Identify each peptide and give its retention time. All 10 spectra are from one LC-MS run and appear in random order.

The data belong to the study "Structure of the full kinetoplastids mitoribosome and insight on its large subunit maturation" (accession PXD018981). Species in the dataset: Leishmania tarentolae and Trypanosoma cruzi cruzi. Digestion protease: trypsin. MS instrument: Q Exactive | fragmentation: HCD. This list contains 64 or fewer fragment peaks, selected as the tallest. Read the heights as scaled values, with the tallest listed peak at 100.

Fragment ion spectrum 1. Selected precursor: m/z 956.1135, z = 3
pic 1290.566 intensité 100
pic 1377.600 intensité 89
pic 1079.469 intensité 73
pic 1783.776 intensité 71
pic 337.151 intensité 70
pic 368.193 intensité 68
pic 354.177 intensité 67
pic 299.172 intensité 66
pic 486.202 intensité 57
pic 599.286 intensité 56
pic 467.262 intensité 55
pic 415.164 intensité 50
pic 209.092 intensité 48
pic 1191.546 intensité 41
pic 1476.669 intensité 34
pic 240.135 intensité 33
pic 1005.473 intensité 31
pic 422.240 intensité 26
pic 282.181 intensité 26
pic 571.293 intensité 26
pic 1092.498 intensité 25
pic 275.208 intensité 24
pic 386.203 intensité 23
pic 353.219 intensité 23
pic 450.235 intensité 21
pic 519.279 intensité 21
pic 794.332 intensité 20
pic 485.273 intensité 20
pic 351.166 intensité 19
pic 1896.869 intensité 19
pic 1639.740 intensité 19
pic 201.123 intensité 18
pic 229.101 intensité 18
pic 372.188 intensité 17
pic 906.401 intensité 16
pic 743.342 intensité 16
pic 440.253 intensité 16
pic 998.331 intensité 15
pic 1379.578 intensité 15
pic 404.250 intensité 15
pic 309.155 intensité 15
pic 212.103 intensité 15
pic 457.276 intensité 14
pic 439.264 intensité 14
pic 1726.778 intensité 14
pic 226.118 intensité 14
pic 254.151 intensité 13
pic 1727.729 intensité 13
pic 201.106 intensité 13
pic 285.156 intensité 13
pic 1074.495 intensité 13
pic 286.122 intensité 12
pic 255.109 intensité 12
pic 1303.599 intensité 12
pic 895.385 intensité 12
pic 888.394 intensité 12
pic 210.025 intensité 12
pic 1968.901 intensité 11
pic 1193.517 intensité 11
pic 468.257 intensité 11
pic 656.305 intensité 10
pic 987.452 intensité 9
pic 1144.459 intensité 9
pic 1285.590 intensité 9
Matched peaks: y2 +KK at 275.21, y3 +E at 404.25, y4 +D at 519.28, y6 +C[+57.0215]D at 794.33, y7 +T at 895.39, y9 +PS at 1079.47, y10 +N at 1193.52, y11 +P at 1290.57, y12 +S at 1377.60, y13 +V at 1476.67, y14 +Y at 1639.74, y15 +S at 1726.78, y16 +G at 1783.78, y17 +I at 1896.87, y22++ at 1191.55, b3 +GQI at 299.17, b4 +S at 386.20, b5 +V at 485.27, b4-H2O at 368.19, b5-H2O at 467.26, a5 at 457.28, internal-PM-CO at 201.11, internal-IS at 201.12, internal-PN at 212.10, internal-PM at 229.10, internal-PMG at 286.12, internal-PNP at 309.16, internal-PMGE at 415.16, internal-PMGEA at 486.20, internal-PMGEAI at 599.29
Candidates: {"GQISVPMGEAIGSYVSPNPSTC[+57.0215]DDEKK": 0.99}
tR = 111.8 min

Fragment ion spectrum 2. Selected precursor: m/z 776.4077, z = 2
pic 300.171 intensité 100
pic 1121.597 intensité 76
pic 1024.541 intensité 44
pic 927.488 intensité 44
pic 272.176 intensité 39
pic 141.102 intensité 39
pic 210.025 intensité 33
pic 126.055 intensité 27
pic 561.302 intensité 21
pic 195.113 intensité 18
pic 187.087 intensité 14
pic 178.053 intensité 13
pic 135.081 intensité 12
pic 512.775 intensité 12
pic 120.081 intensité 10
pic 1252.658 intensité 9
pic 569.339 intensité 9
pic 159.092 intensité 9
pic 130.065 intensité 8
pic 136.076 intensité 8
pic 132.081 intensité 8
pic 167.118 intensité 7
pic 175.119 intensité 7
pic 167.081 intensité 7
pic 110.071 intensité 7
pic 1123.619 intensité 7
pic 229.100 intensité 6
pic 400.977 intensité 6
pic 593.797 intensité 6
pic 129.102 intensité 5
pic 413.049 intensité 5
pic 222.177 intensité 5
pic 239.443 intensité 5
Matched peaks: y1 +R at 175.12, y2 +P at 272.18, y5 +PSL at 569.34, y9 at 927.49, y10 +P at 1024.54, y10++ at 512.78, y11 +P at 1121.60, y11++ at 561.30, b2 +LW at 300.17, internal-PP-CO at 167.12, internal-PP at 195.11, internal-MP at 229.10, immonium W at 159.09
Candidates: {"LWMPPPSSSPSLPR": 0.90}
tR = 109.6 min

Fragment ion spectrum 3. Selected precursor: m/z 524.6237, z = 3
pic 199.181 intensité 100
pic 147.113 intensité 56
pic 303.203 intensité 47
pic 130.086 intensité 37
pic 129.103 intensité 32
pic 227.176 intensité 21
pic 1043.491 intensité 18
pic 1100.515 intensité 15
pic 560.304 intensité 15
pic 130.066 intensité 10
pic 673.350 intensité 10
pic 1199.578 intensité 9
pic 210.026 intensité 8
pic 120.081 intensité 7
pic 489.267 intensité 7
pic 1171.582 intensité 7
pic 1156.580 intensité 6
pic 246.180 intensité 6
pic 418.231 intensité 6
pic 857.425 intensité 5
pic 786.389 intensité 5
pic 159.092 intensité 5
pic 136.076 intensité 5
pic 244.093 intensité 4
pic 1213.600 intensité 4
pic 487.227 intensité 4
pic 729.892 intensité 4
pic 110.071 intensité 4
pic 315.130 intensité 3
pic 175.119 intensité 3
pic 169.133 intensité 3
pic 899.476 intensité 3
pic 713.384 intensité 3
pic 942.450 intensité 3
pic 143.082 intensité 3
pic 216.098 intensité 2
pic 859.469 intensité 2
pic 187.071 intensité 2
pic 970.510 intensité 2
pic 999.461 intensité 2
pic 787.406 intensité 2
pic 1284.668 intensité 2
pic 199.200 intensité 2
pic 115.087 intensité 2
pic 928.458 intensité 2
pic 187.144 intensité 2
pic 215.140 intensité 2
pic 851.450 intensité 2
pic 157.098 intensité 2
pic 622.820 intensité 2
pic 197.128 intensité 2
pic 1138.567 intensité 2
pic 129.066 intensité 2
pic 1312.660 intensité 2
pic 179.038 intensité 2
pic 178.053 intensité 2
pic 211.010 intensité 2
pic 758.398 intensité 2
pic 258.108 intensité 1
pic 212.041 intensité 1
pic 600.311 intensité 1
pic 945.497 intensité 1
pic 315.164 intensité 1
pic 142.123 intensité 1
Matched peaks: y1 +K at 147.11, y2 +V at 246.18, y3 +G at 303.20, y4 +D at 418.23, y5 +A at 489.27, y6 +A at 560.30, y8 +WL at 859.47, y11++ +NDR at 622.82, y12++ +T at 673.35, y13++ +L at 729.89, b2 +LL at 227.18, b7 at 899.48, y1-H2O at 129.10, y1-NH3 at 130.09, a2 at 199.18, internal-AA-CO at 115.09, internal-AA at 143.08, internal-GV at 157.10, internal-AD at 187.07, internal-LT-CO at 187.14, internal-LT-H2O at 197.13, internal-LT at 215.14, internal-TN at 216.10, internal-ADG at 244.09, internal-AAD at 258.11, internal-AADG at 315.13, internal-TNDR at 487.23, immonium W at 159.09
Candidates: {"LLTNDRWLAADGVK": 0.99}
tR = 95.5 min

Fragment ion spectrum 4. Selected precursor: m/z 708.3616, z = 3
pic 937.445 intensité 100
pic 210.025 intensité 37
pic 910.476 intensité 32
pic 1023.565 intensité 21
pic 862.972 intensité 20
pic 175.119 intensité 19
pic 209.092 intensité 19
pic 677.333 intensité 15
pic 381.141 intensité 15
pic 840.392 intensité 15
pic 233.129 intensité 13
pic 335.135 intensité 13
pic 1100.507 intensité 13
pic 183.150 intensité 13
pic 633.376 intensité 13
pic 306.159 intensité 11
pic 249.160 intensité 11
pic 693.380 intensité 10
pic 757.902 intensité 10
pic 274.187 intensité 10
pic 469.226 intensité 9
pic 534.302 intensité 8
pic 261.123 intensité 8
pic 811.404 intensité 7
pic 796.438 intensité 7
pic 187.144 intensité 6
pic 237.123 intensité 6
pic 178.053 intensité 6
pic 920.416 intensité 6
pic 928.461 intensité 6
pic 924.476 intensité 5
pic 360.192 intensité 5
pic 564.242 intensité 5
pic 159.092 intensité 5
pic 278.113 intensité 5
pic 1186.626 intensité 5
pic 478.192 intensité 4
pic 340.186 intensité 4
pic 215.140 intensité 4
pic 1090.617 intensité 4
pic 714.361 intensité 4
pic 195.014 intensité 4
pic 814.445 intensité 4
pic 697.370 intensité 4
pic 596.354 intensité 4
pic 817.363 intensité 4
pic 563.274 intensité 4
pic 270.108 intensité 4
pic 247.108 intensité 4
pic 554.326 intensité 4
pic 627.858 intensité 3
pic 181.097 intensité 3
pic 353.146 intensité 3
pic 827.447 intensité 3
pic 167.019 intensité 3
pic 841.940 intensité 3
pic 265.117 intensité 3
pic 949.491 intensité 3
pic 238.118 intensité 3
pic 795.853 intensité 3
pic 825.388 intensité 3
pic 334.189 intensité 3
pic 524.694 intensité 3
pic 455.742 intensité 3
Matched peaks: y1 +R at 175.12, y2 +M at 306.16, y4 +EE at 564.24, y5 +L at 677.33, y6 +Y at 840.39, y7 +P at 937.45, y7++ at 469.23, y8 +Y at 1100.51, b3 +VPH at 334.19, b5 +SL at 534.30, b6 +V at 633.38, b7 +Y at 796.44, b8 +N at 910.48, b8++ at 455.74, b9 +I at 1023.57, b10 +Y at 1186.63, y7-NH3 at 920.42, internal-YP-CO at 233.13, internal-YP at 261.12, internal-YN at 278.11, internal-PHSLVY at 697.37
Candidates: {"VPHSLVYNIYPYLEEMR": 0.99}
tR = 134.3 min

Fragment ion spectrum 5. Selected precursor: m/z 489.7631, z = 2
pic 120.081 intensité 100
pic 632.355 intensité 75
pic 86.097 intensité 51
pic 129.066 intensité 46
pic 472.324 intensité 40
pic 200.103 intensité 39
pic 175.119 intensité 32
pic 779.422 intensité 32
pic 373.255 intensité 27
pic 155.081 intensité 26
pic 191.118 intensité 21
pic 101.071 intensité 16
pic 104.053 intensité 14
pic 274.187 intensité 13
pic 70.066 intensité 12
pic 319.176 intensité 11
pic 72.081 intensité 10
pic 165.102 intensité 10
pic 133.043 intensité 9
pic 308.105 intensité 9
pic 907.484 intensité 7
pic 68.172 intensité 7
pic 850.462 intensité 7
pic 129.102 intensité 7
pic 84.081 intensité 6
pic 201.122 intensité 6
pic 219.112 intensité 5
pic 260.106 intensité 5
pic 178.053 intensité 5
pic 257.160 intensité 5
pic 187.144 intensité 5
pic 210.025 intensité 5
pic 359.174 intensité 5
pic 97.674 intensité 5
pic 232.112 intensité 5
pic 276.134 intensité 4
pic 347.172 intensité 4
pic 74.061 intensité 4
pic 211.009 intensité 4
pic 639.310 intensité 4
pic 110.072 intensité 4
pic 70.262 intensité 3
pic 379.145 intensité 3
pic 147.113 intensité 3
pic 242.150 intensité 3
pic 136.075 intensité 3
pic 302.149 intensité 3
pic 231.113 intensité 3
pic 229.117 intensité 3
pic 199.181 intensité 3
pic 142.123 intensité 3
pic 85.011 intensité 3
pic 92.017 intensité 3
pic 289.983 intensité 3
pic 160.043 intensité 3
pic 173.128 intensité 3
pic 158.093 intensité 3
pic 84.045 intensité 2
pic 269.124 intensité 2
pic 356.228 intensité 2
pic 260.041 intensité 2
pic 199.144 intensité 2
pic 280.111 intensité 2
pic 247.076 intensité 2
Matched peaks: y1 +R at 175.12, y2 +V at 274.19, y3 +V at 373.26, y4 +V at 472.32, y5 +C[+57.0215] at 632.36, y6 +F at 779.42, y7 +A at 850.46, y8 +G at 907.48, b2 +AG at 129.07, b3 +A at 200.10, b4 +F at 347.17, y1-NH3 at 158.09, y2-NH3 at 257.16, y3-NH3 at 356.23, a2 at 101.07, a4 at 319.18, internal-AF-CO at 191.12, internal-VV at 199.14, internal-AF at 219.11, internal-C[+57.0215]V-CO at 232.11, internal-C[+57.0215]V at 260.11, internal-GAF at 276.13, internal-FC[+57.0215]-CO at 280.11, internal-FC[+57.0215] at 308.11, internal-C[+57.0215]VV at 359.17, internal-AFC[+57.0215] at 379.15, immonium V at 72.08, immonium F at 120.08, immonium C(cam) at 133.04
Candidates: {"AGAFC[+57.0215]VVVR": 0.99}
tR = 78.4 min

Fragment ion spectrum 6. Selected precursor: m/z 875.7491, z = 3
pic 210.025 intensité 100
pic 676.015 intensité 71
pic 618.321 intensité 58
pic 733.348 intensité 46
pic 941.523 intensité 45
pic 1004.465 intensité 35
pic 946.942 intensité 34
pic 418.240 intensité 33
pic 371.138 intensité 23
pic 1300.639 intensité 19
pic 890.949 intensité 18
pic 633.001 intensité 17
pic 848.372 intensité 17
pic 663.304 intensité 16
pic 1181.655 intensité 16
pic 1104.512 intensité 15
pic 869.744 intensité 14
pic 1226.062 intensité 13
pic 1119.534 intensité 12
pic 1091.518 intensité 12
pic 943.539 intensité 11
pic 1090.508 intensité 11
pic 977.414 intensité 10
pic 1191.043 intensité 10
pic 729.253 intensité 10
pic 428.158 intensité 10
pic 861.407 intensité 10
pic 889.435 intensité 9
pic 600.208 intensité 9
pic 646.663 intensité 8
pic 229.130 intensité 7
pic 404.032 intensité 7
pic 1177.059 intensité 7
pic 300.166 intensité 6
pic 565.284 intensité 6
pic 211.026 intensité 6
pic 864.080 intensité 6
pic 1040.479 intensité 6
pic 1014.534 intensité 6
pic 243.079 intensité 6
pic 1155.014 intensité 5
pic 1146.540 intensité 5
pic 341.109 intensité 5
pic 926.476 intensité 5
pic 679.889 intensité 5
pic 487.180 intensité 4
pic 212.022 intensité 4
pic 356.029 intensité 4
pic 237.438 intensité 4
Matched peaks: y4 at 418.24, y6 +AE at 618.32, y7 +D at 733.35, y8 +D at 848.37, y9 +E at 977.41, y10 +L at 1090.51, y12 +PL at 1300.64, b2 +[-17.0265]-QM at 243.08, b3 +Q at 371.14, b4 +G at 428.16, b6 +GD at 600.21, b7 +E at 729.25, b12++ at 663.30, b16++ at 889.44, b17++ +D at 946.94, b18++ +D at 1004.47, b20++ +AE at 1104.51, b21++ +T at 1155.01, b23++ +AA at 1226.06, y2-NH3 at 229.13, y3-NH3 at 300.17, y16-NH3++ at 890.95, y21-NH3++ at 1119.53, parent-H2O+++ at 869.74, y10 iso1 at 1091.52
Candidates: {"[-17.0265]-QMQGGDEVGQRRPLLEDDAETAAR": 0.99}
tR = 90.0 min

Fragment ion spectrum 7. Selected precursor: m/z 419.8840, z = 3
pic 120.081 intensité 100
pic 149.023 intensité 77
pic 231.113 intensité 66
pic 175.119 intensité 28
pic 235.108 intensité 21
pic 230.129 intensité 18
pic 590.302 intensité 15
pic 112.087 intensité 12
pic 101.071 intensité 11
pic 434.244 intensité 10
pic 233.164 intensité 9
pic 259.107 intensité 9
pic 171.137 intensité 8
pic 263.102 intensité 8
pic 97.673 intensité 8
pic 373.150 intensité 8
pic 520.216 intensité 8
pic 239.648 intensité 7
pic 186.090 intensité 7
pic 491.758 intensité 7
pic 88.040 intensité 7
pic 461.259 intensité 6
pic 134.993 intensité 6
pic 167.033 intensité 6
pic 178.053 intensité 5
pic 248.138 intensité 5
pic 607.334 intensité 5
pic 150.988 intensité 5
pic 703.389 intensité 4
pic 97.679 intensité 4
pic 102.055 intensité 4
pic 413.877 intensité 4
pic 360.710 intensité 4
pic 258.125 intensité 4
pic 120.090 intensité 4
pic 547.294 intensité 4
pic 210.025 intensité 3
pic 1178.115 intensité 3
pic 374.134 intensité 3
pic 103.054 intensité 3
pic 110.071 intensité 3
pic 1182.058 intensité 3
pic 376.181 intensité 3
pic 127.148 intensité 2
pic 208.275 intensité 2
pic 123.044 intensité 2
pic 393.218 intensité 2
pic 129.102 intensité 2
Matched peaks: y1 +R at 175.12, y3++ +FR at 239.65, y4 +E at 607.33, y5++ +I at 360.71, y6++ +F at 434.24, y7++ +D at 491.76, y3-NH3 at 461.26, y4-NH3 at 590.30, y5-NH3 at 703.39, b2-H2O at 258.13, b2-NH3 at 259.11, b3-H2O at 373.15, b3-NH3 at 374.13, b4-H2O at 520.22, a1 at 101.07, a2 at 248.14, parent-H2O+++ at 413.88, internal-FD-CO at 235.11, internal-FD at 263.10, immonium D at 88.04, immonium E at 102.06, immonium R-NH3 at 112.09, immonium F at 120.08
Candidates: {"QFDFIEFRR": 0.99}
tR = 108.2 min

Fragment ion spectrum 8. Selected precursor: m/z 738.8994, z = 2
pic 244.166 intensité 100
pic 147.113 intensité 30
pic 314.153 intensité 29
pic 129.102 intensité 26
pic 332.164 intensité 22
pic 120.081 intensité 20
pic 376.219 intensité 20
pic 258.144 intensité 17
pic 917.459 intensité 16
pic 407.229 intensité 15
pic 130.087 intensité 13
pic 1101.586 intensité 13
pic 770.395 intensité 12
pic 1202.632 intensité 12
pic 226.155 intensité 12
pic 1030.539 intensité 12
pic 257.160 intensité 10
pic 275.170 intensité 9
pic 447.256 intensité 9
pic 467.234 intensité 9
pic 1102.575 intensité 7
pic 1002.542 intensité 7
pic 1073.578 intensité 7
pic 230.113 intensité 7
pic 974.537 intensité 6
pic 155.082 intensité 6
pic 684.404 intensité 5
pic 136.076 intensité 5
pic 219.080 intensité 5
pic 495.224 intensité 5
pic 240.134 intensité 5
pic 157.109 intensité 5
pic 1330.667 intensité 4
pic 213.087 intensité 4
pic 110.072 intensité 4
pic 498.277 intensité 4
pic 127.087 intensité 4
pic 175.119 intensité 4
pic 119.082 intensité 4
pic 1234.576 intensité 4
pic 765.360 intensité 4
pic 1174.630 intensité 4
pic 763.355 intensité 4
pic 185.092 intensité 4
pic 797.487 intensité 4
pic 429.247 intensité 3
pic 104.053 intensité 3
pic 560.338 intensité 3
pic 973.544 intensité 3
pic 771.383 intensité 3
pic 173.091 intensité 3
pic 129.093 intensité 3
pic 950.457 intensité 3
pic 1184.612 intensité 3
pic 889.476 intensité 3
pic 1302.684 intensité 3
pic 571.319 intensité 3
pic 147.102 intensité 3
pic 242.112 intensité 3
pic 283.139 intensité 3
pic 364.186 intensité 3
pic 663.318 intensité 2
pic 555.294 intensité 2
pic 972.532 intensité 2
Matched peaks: y1 +K at 147.11, y2 +Q at 275.17, y3 +T at 376.22, y4 +A at 447.26, y5 +L at 560.34, b4 at 498.28, b5 +G at 555.29, b7 +SQ at 770.40, b8 +F at 917.46, b9 +L at 1030.54, b10 +A at 1101.59, b11 +T at 1202.63, b12 +Q at 1330.67, y1-H2O at 129.10, y1-NH3 at 130.09, y2-H2O at 257.16, y2-NH3 at 258.14, y4-H2O at 429.25, y11-H2O at 1174.63, y12-H2O at 1302.68, b11-H2O at 1184.61, a9 at 1002.54, a10 at 1073.58, immonium F at 120.08
Candidates: {"RQNVGSQFLATQK": 0.99}
tR = 58.2 min

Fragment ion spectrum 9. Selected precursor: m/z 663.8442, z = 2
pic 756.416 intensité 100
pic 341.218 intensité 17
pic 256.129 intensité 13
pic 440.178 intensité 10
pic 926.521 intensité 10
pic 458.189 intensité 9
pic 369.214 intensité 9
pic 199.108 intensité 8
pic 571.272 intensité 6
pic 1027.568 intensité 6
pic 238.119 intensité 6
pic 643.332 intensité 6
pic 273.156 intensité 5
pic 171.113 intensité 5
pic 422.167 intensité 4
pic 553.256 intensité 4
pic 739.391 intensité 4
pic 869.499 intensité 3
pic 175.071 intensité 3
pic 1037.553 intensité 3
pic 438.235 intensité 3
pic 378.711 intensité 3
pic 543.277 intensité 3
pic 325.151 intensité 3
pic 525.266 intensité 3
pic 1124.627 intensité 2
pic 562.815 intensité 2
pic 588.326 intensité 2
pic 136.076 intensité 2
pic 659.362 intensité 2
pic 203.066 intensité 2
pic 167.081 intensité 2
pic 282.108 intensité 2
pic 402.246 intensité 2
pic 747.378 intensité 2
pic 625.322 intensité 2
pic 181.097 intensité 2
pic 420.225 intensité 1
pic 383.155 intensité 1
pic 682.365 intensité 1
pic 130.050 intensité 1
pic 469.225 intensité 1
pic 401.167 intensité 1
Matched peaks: y3 +NRL at 402.25, y4 +W at 588.33, y5 +A at 659.36, y6 +P at 756.42, y6++ at 378.71, y7 +I at 869.50, y8 +G at 926.52, y9 +T at 1027.57, y10 +P at 1124.63, y10++ at 562.82, b2 +DS at 203.07, b4 +PT at 401.17, b5 +G at 458.19, b6 +I at 571.27, y6-NH3 at 739.39, b3-H2O at 282.11, b4-H2O at 383.16, b5-H2O at 440.18, a2 at 175.07, a6 at 543.28, internal-GI at 171.11, internal-PT-H2O at 181.10, internal-PT at 199.11, internal-PTG-H2O at 238.12, internal-PTG at 256.13, internal-PTGI at 369.21, internal-PAWNR at 625.32
Candidates: {"DSPTGIPAWNRL": 0.99}
tR = 120.1 min

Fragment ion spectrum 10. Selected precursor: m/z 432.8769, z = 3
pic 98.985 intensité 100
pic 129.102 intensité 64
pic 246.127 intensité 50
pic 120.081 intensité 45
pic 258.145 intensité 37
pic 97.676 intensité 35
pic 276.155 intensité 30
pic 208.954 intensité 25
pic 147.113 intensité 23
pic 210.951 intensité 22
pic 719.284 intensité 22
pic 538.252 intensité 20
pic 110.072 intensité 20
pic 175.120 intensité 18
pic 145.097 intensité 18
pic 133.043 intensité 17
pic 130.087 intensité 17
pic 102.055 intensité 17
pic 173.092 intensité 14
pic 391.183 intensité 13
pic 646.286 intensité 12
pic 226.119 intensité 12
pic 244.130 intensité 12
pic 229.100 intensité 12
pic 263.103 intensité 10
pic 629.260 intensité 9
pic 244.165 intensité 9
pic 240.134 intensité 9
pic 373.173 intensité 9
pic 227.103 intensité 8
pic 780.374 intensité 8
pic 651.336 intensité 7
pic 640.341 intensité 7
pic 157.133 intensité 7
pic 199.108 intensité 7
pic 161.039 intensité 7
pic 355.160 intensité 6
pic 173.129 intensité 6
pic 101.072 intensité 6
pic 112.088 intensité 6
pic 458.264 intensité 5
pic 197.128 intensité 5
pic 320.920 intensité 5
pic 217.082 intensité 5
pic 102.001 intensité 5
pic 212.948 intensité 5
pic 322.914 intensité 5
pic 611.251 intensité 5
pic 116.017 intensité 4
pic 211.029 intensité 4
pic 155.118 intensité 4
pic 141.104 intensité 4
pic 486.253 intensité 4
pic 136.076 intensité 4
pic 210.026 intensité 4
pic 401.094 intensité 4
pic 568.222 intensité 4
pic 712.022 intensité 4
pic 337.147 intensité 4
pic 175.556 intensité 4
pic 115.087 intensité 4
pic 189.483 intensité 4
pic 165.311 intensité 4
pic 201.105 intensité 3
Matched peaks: y1 +K at 147.11, y2 +E at 276.16, y3 +D at 391.18, y4 +F at 538.25, y5 +I at 651.34, y6 +E at 780.37, b5 at 646.29, y1-H2O at 129.10, y1-NH3 at 130.09, y2-H2O at 258.15, y3-H2O at 373.17, b5-NH3 at 629.26, a1 at 133.04, a2 at 246.13, internal-IDKE at 486.25, immonium E at 102.06, immonium F at 120.08
Candidates: {"C[+57.0215]IDKEIFDEK": 0.99}
tR = 70.3 min